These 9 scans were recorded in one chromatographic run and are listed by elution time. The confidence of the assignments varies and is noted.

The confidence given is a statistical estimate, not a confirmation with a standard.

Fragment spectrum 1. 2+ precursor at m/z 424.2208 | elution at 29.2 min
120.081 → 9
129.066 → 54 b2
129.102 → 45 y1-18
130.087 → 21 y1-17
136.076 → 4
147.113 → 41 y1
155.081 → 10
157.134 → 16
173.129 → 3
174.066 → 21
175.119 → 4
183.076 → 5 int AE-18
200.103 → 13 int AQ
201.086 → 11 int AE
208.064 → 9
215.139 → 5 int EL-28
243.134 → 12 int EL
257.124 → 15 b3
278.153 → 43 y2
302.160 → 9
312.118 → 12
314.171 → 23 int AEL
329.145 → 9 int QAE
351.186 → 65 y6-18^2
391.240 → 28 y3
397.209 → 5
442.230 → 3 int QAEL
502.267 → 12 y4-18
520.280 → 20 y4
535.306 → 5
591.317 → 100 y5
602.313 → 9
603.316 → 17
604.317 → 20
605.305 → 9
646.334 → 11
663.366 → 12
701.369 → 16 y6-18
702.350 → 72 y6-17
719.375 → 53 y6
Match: GAQAELMK [99%]
Chemical formula: C35H62N10O12S | Calculated mass: 846.4269 Da | Backbone bonds with an ion: 6 of 7 | Residues the ladder does not order: G1-A2

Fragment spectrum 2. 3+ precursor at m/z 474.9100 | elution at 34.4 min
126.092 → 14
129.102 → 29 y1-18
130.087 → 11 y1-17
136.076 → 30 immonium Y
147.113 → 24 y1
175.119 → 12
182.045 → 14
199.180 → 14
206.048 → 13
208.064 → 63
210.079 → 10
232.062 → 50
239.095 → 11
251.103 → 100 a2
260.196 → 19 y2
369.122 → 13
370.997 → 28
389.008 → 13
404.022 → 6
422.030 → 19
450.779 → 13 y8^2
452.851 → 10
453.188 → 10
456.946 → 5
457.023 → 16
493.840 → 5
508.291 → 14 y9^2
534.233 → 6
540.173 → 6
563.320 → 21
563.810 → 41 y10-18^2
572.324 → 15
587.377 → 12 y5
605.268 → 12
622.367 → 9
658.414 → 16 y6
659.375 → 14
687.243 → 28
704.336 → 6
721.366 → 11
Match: DYQ(deam)DNKADVILK [55%] or DYQDNKADVILK via the M+1 peak [40%]

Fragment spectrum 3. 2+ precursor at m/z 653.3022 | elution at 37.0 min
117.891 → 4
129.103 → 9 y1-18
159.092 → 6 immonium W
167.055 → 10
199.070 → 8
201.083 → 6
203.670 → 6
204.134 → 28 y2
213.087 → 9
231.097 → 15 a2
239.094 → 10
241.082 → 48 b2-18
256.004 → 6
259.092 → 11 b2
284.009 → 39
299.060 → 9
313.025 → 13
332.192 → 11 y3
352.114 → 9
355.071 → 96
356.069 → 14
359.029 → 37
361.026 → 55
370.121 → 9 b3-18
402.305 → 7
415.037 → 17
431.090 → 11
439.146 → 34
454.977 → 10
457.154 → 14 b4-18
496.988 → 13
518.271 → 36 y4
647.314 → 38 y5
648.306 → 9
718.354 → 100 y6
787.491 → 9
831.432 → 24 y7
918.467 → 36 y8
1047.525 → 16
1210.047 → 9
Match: EEQ(deam)SLAEWQGK [99%]
Chemical formula: C56H84N14O22 | Calculated mass: 1304.5885 Da | Backbone bonds with an ion: 8 of 10 | Residues the ladder does not order: G10-K11

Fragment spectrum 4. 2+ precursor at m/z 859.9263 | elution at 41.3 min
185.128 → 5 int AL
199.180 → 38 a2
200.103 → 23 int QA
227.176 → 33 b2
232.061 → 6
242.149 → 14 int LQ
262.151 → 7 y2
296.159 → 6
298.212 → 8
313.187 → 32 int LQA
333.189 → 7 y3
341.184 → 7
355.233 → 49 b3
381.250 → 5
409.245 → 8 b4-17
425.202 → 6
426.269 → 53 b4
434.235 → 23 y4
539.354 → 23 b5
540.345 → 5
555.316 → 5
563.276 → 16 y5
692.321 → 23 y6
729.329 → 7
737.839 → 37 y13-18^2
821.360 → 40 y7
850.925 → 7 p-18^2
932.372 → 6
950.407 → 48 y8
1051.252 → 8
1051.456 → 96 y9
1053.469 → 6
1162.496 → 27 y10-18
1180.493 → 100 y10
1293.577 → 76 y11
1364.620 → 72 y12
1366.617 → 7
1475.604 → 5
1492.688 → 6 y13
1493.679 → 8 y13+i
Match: LLQALETEEEETASR [99%]
Chemical formula: C71H119N19O30 | Calculated mass: 1717.8370 Da | Backbone bonds with an ion: 12 of 14 | Residues the ladder does not order: S14-R15

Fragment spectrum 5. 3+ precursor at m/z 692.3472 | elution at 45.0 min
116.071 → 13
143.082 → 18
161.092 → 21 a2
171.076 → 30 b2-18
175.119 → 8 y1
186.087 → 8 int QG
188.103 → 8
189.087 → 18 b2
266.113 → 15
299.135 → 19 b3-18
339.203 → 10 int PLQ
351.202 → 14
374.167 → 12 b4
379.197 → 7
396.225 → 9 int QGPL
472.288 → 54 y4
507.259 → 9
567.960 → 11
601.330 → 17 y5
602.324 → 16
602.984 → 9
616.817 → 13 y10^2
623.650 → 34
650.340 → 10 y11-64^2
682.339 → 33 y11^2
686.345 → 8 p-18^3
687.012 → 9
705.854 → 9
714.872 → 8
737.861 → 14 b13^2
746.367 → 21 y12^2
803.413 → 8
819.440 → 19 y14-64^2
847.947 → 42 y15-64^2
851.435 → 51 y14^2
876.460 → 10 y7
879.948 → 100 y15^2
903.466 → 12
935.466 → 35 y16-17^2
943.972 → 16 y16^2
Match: STQGPLQMLQDM(ox)KEPLSR [99%]
Chemical formula: C86H147N25O30S2 | Calculated mass: 2074.0187 Da | Backbone bonds with an ion: 10 of 17 | Residues the ladder does not order: S1-T2, P5-L6, L9-D11, M12-K13, P15-S17

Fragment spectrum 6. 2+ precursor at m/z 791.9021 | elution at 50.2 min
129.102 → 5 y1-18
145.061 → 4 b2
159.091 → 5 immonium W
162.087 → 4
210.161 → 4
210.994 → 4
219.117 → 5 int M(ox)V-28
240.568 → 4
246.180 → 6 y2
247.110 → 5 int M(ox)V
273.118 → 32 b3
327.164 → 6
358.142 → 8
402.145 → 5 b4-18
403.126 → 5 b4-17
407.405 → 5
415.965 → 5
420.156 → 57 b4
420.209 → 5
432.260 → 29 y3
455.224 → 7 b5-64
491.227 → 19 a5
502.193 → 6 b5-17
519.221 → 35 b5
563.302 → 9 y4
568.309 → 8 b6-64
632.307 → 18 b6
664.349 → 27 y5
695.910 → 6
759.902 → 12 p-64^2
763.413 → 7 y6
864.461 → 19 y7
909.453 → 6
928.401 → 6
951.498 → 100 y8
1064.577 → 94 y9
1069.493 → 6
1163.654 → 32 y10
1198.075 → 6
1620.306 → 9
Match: SGQM(ox)VISTVTMWVK [99%]
Chemical formula: C69H115N17O21S2 | Calculated mass: 1581.7895 Da | Backbone bonds with an ion: 11 of 13 | Residues the ladder does not order: S1-G2, V13-K14

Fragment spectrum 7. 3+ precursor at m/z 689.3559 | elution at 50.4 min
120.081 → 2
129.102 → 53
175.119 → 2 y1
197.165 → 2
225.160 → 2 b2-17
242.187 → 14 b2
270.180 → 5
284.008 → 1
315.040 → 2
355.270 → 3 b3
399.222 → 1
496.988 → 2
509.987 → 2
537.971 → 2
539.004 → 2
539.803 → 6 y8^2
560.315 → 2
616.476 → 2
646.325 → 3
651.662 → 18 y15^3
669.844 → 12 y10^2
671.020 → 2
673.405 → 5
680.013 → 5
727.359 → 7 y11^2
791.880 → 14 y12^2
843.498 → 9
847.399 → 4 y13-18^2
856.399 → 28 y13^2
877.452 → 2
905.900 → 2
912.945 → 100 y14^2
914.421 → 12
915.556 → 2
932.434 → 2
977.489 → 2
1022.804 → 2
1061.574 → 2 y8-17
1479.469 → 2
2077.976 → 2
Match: LKLEEDMEYLREQITR [90%]
Chemical formula: C89H148N24O30S | Calculated mass: 2065.0514 Da | Backbone bonds with an ion: 8 of 15 | Residues the ladder does not order: M7-E8, Y9-T15

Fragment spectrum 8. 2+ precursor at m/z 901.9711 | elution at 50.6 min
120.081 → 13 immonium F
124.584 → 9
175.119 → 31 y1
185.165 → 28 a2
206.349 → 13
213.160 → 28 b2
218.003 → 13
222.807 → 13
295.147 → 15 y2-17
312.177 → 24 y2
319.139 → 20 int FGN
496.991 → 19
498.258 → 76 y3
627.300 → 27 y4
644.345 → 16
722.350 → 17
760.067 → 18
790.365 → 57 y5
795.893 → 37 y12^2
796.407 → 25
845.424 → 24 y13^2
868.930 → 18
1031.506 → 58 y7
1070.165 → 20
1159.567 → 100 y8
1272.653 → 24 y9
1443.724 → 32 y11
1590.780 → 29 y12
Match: IVFGNIQQIYEWHR [99%]
Chemical formula: C85H123N23O21 | Calculated mass: 1801.9264 Da | Backbone bonds with an ion: 11 of 13 | Residues the ladder does not order: G4-N5, Q8-I9

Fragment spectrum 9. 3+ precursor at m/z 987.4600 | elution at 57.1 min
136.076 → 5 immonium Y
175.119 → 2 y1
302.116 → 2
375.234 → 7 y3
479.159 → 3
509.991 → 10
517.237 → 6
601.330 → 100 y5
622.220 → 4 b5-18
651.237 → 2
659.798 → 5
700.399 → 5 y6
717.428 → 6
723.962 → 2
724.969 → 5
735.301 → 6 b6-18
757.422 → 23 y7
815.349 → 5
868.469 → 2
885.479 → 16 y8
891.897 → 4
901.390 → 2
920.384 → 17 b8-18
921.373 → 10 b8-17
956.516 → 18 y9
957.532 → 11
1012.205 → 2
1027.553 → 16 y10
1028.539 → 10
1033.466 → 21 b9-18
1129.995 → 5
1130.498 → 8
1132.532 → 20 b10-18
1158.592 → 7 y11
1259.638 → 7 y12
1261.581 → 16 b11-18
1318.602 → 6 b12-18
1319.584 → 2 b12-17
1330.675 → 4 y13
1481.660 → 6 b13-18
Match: M(ox)YVDDLGQIVEGYMATMAAQGVPESLR [90%]
Chemical formula: C127H202N32O43S3 | Calculated mass: 2959.3766 Da | Backbone bonds with an ion: 11 of 26 | Residues the ladder does not order: M1-M14, P23-E24, S25-L26

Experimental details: Sample organism: Homo sapiens. Enzyme: trypsin. Dissociation method: HCD.